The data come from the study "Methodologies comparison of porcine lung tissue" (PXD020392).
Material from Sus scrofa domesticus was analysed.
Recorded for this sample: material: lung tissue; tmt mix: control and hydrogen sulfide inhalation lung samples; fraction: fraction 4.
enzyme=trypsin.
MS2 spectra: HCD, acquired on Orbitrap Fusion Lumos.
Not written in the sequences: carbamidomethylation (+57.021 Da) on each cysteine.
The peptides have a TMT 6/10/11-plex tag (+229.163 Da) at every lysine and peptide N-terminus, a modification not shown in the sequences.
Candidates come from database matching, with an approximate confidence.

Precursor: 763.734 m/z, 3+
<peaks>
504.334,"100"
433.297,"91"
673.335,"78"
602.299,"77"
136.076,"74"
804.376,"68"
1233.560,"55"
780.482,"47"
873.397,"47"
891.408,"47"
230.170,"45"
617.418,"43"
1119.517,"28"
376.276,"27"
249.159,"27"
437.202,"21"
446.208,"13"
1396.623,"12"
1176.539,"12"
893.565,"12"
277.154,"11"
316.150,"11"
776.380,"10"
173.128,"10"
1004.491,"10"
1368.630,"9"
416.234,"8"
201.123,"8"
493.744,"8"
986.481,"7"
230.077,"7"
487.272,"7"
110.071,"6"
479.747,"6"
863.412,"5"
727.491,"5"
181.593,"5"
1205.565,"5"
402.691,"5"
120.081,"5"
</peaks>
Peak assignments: y1 at 376.28, y2 at 433.30, y3 at 504.33, y4 at 617.42, y5 at 780.48, y6 at 893.57, b2 at 416.23, b3 at 487.27, b4 at 602.30, b5 at 673.34, b6 at 804.38, b7 at 891.41, b8 at 1004.49, b9 at 1119.52, b10 at 1176.54, b11 at 1233.56, b12 at 1396.62, b7-H2O at 873.40, b8-H2O at 986.48, a6 at 776.38, a7 at 863.41, a11 at 1205.57, a12 at 1368.63, SL-CO internal at 173.13, SL internal at 201.12, DGG internal at 230.08, YI-CO internal at 249.16, YI internal at 277.15, SLD internal at 316.15, immonium Y at 136.08, intact tag at 230.17
Call: GEADAMSLDGGYIYIAGK - 60%; GEADAMSLDGGYLYIAGK - 40%
The sequence fits with Ile and with Leu.
Neutral mass: 2288.180 Da